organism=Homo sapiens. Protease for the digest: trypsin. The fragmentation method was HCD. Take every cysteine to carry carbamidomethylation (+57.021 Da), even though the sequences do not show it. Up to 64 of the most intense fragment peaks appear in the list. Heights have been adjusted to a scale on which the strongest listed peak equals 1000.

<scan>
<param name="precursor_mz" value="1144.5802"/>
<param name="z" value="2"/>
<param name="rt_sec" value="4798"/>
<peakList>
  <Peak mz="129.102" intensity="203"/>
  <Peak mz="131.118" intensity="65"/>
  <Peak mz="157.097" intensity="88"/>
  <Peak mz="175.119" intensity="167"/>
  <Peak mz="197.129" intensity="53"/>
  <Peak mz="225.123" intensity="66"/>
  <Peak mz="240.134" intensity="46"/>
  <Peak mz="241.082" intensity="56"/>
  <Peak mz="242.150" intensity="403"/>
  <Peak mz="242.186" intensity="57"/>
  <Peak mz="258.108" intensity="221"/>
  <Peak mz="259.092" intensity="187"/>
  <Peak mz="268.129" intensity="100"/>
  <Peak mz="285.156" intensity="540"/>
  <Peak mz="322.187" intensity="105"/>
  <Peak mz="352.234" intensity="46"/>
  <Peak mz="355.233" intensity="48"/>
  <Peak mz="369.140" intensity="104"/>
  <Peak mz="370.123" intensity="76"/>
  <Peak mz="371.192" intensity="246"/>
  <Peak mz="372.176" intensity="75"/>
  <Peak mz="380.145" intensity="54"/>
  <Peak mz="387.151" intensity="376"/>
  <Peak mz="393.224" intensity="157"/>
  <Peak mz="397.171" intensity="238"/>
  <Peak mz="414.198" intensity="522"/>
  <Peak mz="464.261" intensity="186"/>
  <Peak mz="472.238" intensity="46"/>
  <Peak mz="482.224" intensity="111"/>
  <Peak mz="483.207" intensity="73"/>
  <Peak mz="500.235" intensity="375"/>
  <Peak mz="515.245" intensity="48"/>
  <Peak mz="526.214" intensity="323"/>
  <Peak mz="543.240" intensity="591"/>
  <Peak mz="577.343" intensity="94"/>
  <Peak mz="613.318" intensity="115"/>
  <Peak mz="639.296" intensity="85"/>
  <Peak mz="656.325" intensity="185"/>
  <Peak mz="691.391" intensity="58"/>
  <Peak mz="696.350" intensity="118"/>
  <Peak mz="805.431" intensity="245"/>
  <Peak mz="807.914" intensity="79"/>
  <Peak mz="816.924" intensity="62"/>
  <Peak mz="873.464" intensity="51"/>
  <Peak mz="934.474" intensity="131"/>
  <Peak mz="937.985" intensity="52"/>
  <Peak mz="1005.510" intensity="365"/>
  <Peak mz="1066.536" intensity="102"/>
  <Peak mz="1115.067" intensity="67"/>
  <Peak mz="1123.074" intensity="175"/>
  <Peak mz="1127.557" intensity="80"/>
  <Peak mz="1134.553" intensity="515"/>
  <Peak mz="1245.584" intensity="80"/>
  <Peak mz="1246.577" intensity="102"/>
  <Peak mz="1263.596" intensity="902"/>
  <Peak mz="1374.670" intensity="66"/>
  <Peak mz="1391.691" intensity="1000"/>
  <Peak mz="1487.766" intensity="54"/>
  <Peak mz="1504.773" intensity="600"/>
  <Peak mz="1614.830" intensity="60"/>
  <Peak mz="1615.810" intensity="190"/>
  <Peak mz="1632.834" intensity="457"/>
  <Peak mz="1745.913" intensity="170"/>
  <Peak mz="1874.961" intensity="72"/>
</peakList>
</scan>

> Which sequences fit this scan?
[+43.0058]-LQEEIQLKEEAENNLAAFR [confident]

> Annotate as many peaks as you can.
- a1, 129.102
- b1, 157.097
- y1, 175.119
- internal EE-H2O, 241.082
- internal IQ, 242.150
- internal LK, 242.186
- internal QE, 258.108
- internal EE, 259.092
- b2-NH3, 268.129
- b2, 285.156
- y2, 322.187
- internal IQL, 355.233
- internal QEE-H2O, 369.140
- internal EIQ, 371.192
- internal EEI, 372.176
- internal QEE, 387.151
- y3, 393.224
- b3-NH3, 397.171
- b3, 414.198
- y4, 464.261
- internal QEEI, 500.235
- a4, 515.245
- b4-NH3, 526.214
- b4, 543.240
- y5, 577.343
- b5-NH3, 639.296
- b5, 656.325
- y6, 691.391
- y12^2, 696.350
- y7, 805.431
- y14-H2O^2, 807.914
- y14^2, 816.924
- y15^2, 873.464
- y8, 934.474
- y16^2, 937.985
- y9, 1005.510
- y18^2, 1066.536
- y10, 1134.553
- y11-H2O, 1245.584
- y11-NH3, 1246.577
- y11, 1263.596
- y12-NH3, 1374.670
- y12, 1391.691
- y13, 1504.773
- y14-H2O, 1614.830
- y14-NH3, 1615.810
- y14, 1632.834
- y15, 1745.913
- y16, 1874.961

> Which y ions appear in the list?
y1, y2, y3, y4, y5, y6, y7, y8, y9, y10, y11, y12, y13, y14, y15, y16 and y18.

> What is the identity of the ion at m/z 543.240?
m/z 543.240 = b4; the first 4 residues (LQEE), charge 1+.

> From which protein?
Desmin (DES, P17661), residues 194 to 212.